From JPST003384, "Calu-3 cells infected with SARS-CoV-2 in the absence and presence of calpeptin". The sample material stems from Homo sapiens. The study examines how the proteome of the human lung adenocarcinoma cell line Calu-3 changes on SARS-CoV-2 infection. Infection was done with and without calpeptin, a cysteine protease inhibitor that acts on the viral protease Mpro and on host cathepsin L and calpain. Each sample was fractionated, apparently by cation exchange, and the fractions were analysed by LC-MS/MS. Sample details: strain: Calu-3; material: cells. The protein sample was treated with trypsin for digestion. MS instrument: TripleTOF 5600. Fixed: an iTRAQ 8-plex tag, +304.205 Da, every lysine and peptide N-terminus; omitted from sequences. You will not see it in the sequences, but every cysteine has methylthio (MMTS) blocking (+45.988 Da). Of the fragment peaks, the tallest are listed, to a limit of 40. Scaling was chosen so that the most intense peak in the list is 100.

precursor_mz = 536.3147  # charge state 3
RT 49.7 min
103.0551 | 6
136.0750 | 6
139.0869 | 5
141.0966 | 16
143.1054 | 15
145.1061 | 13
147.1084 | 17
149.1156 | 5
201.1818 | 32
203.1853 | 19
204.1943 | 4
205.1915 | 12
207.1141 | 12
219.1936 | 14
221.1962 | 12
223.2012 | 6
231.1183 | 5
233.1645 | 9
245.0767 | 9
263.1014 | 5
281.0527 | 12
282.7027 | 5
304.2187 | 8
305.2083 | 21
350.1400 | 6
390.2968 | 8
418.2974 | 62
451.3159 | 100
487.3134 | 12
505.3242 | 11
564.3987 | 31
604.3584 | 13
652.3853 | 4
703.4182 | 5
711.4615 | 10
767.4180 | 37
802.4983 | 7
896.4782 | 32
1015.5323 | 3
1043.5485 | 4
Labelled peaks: {"451.3159": "y1+ +K", "564.3987": "y2+ +I", "282.7027": "y2++", "711.4615": "y3+ +F", "418.2974": "b1+ +I", "505.3242": "b2+ +S", "652.3853": "b3+ +F", "767.4180": "b4+ +D", "896.4782": "b5+ +E", "1043.5485": "b6+ +F", "487.3134": "b2-H2O+", "390.2968": "a1+", "1015.5323": "a6+", "245.0767": "internal DE", "263.1014": "internal FD", "305.2083": "tag ion"}
Top candidate: ISFDEFIK - secure
Formula: C62[13C]14H119N15[15N]2O20
Precursor error: -0.3 ppm
Bonds covered: 7 of 7
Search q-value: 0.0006
Species: Homo sapiens
Precursor neutral mass: 1605.922 Da